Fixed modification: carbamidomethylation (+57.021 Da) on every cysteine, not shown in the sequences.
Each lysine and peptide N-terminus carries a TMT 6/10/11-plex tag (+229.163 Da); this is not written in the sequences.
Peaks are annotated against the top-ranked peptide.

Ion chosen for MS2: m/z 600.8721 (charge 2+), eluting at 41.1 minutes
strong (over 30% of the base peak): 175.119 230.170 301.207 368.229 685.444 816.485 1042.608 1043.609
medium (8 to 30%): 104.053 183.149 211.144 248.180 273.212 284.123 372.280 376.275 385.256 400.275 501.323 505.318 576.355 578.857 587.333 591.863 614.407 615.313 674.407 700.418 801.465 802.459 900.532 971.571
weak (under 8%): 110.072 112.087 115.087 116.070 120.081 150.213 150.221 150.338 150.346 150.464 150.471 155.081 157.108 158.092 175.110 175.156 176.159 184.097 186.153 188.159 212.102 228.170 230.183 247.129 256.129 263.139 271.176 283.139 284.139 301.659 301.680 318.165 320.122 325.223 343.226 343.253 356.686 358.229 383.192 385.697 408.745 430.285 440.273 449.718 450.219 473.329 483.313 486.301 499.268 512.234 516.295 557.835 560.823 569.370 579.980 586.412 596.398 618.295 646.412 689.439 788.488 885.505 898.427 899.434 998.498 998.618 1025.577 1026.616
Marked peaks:
y1 +R	175.119
y3 +PL	385.256
y4 +M	516.295
y5 +A	587.333
y6 +I	700.418
y7 +T	801.465
y8 +V	900.532
b1 +A	301.207
b2 +V	400.275
b3 +T	501.323
b4 +I	614.407
b5 +A	685.444
b6 +M	816.485
b8 +PL	1026.616
y1-H2O	157.108
y1-NH3	158.092
y2-NH3	271.176
y3-NH3	368.229
y4-NH3	499.268
b3-H2O	483.313
b4-H2O	596.398
a1	273.212
a2	372.280
a3	473.329
a4	586.412
a6	788.488
precursor-H2O(2+)	591.863
int PL-CO	183.149
int PL	211.144
Imm-M	104.053
Imm-R-NH3	112.087
tag ion	230.170
Leading candidate: AVTIAMPLR
Estimated probability: 99%
Competing matches: n/a
Theoretical neutral mass: 1199.7263 Da
Intensity explained: 63%
Backbone bonds with an ion: 7 of 8
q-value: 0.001
Species: Oceanidesulfovibrio marinus
Peptide ends: one end was not made by the enzyme

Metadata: Taxonomy: Oceanidesulfovibrio marinus. Experimental condition: run type: fraction series; strain: CS1; material: cells. Protease for the digest: trypsin. Spectra were acquired by HCD fragmentation; the instrument was Q Exactive Plus.